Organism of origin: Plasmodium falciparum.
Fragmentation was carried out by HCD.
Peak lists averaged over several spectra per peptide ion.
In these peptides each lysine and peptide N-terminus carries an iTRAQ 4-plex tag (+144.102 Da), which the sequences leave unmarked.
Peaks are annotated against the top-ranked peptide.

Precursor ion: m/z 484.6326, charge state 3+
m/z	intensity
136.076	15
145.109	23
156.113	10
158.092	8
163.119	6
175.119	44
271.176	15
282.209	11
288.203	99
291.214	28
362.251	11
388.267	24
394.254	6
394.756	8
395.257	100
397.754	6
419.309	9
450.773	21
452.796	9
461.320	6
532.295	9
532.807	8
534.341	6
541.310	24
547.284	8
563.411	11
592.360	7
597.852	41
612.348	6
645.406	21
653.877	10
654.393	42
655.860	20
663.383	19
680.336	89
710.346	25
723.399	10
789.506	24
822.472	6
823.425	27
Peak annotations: 136.076 (immonium Y), 145.109 (intact tag), 282.209 (y2(2+)), 291.214 (y1), 395.257 (y4(2+)), 450.773 (y5-18(2+)), 534.341 (b3), 541.310 (y6(2+)), 563.411 (y2), 597.852 (y7(2+)), 663.383 (b4), 789.506 (y4)
Best candidate: ILYEPEKK (0.99)
Elemental formula: C60[13C]9H114N13[15N]3O17
Theoretical neutral mass: 1450.8761 Da
Explained intensity: 37%
Bond coverage: 6 of 7
Stretches of unproven order: P5-E6